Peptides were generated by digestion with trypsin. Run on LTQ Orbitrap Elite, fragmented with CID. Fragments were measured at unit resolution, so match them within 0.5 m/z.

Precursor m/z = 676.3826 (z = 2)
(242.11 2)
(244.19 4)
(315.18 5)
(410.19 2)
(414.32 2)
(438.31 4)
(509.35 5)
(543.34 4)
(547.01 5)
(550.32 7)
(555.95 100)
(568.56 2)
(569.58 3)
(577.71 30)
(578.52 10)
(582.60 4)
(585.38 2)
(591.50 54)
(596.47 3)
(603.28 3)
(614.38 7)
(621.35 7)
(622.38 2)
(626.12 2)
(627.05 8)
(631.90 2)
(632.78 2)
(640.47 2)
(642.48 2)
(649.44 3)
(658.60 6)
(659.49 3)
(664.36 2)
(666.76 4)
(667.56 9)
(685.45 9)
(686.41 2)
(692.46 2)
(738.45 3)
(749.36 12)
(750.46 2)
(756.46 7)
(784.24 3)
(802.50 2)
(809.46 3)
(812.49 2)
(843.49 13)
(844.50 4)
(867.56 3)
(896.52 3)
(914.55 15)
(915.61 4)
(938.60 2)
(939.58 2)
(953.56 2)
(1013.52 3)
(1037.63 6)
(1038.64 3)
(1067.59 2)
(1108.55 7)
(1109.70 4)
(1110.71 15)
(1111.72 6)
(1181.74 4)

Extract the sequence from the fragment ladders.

The precursor is at m/z 676.3826, its charge is 2+, and its neutral mass is 1350.751 Da.

y ladder as read from the C-terminus, with water plus a proton (19.018) as the base:
y2 244.19: +225.17 = a gap (could be K/Q + P, in either order)
y3 315.18: +70.99 = A
y4 414.32: +99.14 = V
y5 543.34: +129.02 = E
y6 614.38: +71.04 = A
y7 685.45: +71.07 = A
y8 756.46: +71.01 = A
y9 843.49: +87.03 = S
y10 914.55: +71.06 = A
y11 1013.52: +98.97 = V
y12 1110.71: +97.19 = P
y13 1181.74: +71.03 = A
Remaining mass between the last y ion and MH+: 170.02 = a gap (could be A + V, or G + L/I, in either order)

For the b series, read from the N-terminus and start from a proton (1.007):
b(n) 242.11: +241.10 = a gap (could be K/Q + L/I, in either order)
b(n) 438.31: +196.20 = a gap (could be P + V, in either order)
b(n) 509.35: +71.04 = A
b(n) 809.46: +300.11 = a gap (could be H + Y, or N + W, in either order)
b(n) 938.60: +129.14 = E
b(n) 1037.63: +99.03 = V
b(n) 1108.55: +70.92 = A
Subtracting water and the last b ion from MH+: 225.20 = a gap (could be K/Q + P, in either order)

What the steps support is <gap 170.02>APVASAAAEVA<gap 225.17>; they leave the rest open.

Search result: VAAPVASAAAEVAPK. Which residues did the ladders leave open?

The gap of 170.02 is VA, calculated 170.106.
The gap of 225.17 is PK, calculated 225.148.
Whole peptide: calculated 1350.751 Da, measured 1350.751.

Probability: 0.99
Peak labels:
- y2 +PK, 244.19
- y3 +A, 315.18
- y4 +V, 414.32
- y5 +E, 543.34
- y6 +A, 614.38
- y7 +A, 685.45
- y8 +A, 756.46
- y9 +S, 843.49
- y10 +A, 914.55
- y11 +V, 1013.52
- y12 +P, 1110.71
- y12(2+), 555.95
- y13 +A, 1181.74
- y13(2+), 591.50
- y14(2+) +A, 627.05
- b3 +VAA, 242.11
- b5 +PV, 438.31
- b6 +A, 509.35
- b10, 809.46
- b11 +E, 938.60
- b12 +V, 1037.63
- b13 +A, 1108.55
- y10-H2O, 896.52
- b8-H2O, 649.44
- y7 iso1, 686.41
- y9 iso1, 844.50
- y10 iso1, 915.61
- b12 iso1, 1038.64
- b13 iso1, 1109.70
- y12 iso1, 1111.72